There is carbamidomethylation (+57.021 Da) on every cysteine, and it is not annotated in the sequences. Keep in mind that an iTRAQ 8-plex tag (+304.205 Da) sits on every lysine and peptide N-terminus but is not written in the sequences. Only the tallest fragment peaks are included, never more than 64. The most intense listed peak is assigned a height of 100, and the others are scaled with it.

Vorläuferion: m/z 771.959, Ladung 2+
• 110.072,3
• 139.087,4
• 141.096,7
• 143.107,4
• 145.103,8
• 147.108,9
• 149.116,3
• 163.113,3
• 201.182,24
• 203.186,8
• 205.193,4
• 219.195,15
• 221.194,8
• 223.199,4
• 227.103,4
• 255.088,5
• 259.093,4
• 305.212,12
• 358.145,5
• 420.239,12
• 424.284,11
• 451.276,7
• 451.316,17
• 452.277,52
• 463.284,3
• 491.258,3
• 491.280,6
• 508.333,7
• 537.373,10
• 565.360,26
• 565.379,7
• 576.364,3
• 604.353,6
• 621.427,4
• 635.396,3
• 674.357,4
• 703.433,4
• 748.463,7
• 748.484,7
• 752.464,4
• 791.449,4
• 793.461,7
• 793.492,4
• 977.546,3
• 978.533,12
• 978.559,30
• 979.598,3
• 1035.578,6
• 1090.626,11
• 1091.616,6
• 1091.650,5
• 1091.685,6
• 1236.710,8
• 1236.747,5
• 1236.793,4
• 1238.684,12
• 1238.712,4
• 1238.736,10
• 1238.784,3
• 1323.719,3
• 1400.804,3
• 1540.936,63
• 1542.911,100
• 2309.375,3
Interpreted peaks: 1542.91: precursor, 452.28: b1, 978.56: y6, 565.36: b2, 451.32: y1, 305.21: cleaved tag, 424.28: a1, 537.37: a2, 508.33: y2, 1035.58: b6, 1091.65: y7, 752.46: y4, 791.45: b4, 621.43: y3
Candidate sequences:
#1 FIPEMIGK [secure]
Molecular formula: C58[13C]14H119N15[15N]2O17S
Calculated monoisotopic mass: 1541.9101 Da
Matched intensity: 44%
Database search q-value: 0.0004
Observed mass: 1541.903 Da
Order not fixed by the main ion series: P3-E4

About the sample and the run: The origin of the sample is Arachis hypogaea. Sample details: run type: fraction series; material: shell; extract: high-pH reversed-phase peptide fraction; itraq channels: mixed treatment conditions. Digest: trypsin. Source instrument: TripleTOF 5600.